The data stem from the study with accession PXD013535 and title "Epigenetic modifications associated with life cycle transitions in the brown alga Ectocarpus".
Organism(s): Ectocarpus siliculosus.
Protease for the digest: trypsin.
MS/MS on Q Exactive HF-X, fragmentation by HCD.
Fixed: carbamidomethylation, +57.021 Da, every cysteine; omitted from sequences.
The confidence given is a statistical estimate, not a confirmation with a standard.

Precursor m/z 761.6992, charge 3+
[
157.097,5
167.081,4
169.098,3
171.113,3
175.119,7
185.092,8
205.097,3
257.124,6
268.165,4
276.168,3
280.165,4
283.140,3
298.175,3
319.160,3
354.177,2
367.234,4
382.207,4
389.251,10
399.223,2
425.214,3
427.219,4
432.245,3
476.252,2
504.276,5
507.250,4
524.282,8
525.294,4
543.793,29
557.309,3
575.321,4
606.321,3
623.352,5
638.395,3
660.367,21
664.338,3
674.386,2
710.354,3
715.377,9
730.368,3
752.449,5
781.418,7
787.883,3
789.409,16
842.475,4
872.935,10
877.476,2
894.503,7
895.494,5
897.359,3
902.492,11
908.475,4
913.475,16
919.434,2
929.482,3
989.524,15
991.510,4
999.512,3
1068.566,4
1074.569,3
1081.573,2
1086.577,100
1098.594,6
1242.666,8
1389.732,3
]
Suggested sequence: not identified
Neutral mass: 2282.076 Da